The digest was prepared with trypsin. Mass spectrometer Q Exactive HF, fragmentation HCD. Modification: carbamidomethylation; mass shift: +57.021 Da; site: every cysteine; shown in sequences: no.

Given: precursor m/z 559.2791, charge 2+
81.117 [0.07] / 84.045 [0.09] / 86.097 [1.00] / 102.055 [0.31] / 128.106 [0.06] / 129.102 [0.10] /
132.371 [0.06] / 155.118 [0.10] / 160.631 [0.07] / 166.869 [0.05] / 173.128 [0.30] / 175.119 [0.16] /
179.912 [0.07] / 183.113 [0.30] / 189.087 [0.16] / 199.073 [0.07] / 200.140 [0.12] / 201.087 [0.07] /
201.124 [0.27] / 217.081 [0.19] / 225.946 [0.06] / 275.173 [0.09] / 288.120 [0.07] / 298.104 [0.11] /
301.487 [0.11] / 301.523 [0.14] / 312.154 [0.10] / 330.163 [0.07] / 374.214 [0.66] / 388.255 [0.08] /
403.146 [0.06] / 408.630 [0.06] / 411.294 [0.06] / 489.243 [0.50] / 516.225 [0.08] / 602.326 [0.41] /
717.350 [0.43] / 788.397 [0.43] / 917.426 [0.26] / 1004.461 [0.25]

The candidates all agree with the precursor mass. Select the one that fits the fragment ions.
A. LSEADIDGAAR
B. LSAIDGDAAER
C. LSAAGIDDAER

LSEADIDGAAR, candidate A. Looking at matched b and y ions, we get 11 for A, 4 for B and 4 for C.

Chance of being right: 0.99
Peaks accounted for:
  84.05 imm E-18
  86.10 imm L/I
  102.06 imm E
  173.13 a2
  175.12 y1
  183.11 b2-18
  189.09 SE-28 internal
  199.07 SE-18 internal
  201.09 EA internal
  201.12 b2
  217.08 SE internal
  288.12 SEA internal
  312.15 b3-18
  330.16 b3
  374.21 y4
  403.15 SEAD internal
  489.24 y5
  516.23 b5
  602.33 y6
  717.35 y7
  788.40 y8
  917.43 y9
  1004.46 y10